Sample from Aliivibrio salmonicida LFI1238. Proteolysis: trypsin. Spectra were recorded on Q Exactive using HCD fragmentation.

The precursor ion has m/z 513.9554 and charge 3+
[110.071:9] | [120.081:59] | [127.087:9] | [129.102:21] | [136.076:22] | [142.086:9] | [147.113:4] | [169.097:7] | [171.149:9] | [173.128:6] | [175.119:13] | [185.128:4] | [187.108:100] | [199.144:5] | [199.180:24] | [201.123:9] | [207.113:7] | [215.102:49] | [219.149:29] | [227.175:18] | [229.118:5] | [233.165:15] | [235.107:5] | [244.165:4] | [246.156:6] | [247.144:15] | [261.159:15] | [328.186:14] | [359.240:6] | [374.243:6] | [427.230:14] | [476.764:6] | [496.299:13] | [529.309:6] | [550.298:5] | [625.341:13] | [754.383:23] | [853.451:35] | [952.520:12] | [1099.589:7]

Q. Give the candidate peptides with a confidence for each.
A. {"DVLLFVVEEHLAR": "99%"}

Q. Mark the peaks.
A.
110.07 → Imm-H
120.08 → Imm-F
171.15 → int. VV-CO
175.12 → y1
185.13 → int. LA
187.11 → a2
199.14 → int. VV
199.18 → int. LL-CO
201.12 → int. VE-CO
215.10 → b2
219.15 → int. FV-CO
227.18 → int. LL
229.12 → int. VE
233.17 → int. LF-CO
246.16 → y2
247.14 → int. FV
261.16 → int. LF
328.19 → b3
359.24 → y3
374.24 → int. LLF
427.23 → y7++
476.76 → y8++
496.30 → y4
550.30 → y9++
625.34 → y5
754.38 → y6
853.45 → y7
952.52 → y8
1099.59 → y9